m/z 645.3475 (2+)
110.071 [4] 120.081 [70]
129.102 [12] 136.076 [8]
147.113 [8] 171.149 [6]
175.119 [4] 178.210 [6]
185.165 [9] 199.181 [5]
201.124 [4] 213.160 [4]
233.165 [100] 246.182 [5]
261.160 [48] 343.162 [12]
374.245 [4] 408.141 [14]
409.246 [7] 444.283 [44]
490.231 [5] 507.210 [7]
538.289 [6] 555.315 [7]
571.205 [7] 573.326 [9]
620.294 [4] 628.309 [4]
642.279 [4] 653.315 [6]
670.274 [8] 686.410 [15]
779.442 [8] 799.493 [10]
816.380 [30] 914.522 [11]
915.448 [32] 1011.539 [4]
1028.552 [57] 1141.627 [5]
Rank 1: FINDLLEPSLK with an M+1 precursor
Chance of being right: 80%
Runners-up: FIN(deam)DLLEPSLK [5%]
Observed mass: 1288.680 Da (M+1 peak)
Ions assigned (top candidate): 120.081 imm(F); 129.102 y1-18; 147.113 y1; 201.124 int(SL); 233.165 a2; 261.160 b2; 343.162 int(IND); 444.283 y4; 490.231 b4; 555.315 y5-18; 573.326 y5; 686.410 y6; 799.493 y7; 914.522 y8

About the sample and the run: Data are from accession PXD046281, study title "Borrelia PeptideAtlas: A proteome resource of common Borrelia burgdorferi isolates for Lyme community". The sample was taken from Borreliella burgdorferi. Cultured spirochetes; membrane proteins enriched by surface biotinylation, total proteome fractionated by high pH reversed-phase chromatography; tryptic digests analysed by LC-MS/MS (Q Exactive and other instruments). The sample: run type: fraction series; strain: B31-5A4; extract: total proteome, high pH reversed-phase fractionation; fraction: fraction 4.